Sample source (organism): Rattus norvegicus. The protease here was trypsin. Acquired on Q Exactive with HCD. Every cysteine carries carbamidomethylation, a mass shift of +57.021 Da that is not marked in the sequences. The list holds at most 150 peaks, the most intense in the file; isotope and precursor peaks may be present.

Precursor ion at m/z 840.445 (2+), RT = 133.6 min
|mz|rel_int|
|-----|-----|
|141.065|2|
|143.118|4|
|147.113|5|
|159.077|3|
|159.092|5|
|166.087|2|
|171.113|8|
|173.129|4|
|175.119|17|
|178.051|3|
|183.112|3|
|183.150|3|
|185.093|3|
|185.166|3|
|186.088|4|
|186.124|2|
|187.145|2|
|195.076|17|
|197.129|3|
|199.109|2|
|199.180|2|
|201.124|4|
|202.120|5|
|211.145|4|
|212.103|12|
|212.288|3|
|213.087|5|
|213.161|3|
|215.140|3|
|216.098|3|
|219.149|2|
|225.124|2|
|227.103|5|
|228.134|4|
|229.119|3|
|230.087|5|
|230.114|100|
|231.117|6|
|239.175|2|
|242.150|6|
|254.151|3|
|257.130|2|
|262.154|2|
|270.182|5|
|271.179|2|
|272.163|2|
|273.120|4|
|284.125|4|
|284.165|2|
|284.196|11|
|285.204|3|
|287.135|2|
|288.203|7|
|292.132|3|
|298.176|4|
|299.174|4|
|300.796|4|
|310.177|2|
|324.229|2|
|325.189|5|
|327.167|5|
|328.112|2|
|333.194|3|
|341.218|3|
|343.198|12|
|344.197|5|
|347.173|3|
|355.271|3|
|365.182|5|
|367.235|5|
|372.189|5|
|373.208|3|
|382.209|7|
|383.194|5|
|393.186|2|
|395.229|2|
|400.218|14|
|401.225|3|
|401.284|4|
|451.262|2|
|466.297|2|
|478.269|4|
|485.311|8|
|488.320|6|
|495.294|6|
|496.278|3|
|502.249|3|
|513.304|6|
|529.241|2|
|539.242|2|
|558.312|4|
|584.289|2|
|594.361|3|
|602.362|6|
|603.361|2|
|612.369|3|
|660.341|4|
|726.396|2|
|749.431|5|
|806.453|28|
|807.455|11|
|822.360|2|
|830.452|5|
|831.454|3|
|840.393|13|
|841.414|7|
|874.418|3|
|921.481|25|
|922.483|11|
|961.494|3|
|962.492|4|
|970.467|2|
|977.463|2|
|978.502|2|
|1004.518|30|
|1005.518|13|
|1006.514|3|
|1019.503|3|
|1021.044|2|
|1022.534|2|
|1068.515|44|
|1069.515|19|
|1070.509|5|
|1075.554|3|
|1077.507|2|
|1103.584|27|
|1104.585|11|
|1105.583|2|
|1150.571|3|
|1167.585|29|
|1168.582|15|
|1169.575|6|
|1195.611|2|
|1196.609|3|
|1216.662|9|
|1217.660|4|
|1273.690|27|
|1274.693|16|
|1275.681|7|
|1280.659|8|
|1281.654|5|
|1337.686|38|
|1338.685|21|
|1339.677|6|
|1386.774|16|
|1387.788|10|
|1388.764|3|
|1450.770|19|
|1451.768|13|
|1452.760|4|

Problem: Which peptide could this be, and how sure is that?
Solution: TQLGLVM(ox)DGFNSLLR, probability 99%

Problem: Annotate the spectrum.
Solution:
- int. LG-CO, 143.118
- int. LG, 171.113
- int. SL-CO, 173.129
- y1, 175.119
- int. SL-H2O, 183.112
- int. LV-CO, 185.166
- int. SL, 201.124
- a2, 202.120
- b2-H2O, 212.103
- b2-NH3, 213.087
- int. LV, 213.161
- b2, 230.114
- b2 iso1, 231.117
- int. QL, 242.150
- int. GLV, 270.182
- y2-NH3, 271.179
- int. LGL, 284.196
- y2, 288.203
- int. QLG, 299.174
- b3-H2O, 325.189
- b3, 343.198
- b4-H2O, 382.209
- b4-NH3, 383.194
- b4, 400.218
- b4 iso1, 401.225
- y3, 401.284
- a5, 485.311
- y4, 488.320
- b5-H2O, 495.294
- b5-NH3, 496.278
- b5, 513.304
- b6-H2O, 594.361
- y5, 602.362
- y5 iso1, 603.361
- b6, 612.369
- y12-H2O^2, 660.341
- y6, 749.431
- y7, 806.453
- y7 iso1, 807.455
- y8, 921.481
- y8 iso1, 922.483
- y9-CH4SO, 1004.518
- y9-CH4SO iso1, 1005.518
- y9-CH4SO iso2, 1006.514
- y9, 1068.515
- y9 iso1, 1069.515
- y10-CH4SO, 1103.584
- y10-CH4SO iso1, 1104.585
- y10-CH4SO iso2, 1105.583
- y10, 1167.585
- y10 iso1, 1168.582
- y11-CH4SO, 1216.662
- y11-CH4SO iso1, 1217.660
- y12-CH4SO, 1273.690
- y12-CH4SO iso1, 1274.693
- y11, 1280.659
- y11 iso1, 1281.654
- y12, 1337.686
- y12 iso1, 1338.685
- y12 iso2, 1339.677
- y13-CH4SO, 1386.774
- y13-CH4SO iso1, 1387.788
- y13, 1450.770
- y13 iso1, 1451.768
- y13 iso2, 1452.760

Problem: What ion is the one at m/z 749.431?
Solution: Peak at m/z 749.431, assigned y6: the last 6 residues (FNSLLR), charge 1+.

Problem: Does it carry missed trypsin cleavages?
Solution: No site was missed.

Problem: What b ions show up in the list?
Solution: b2, b3, b4, b5 and b6.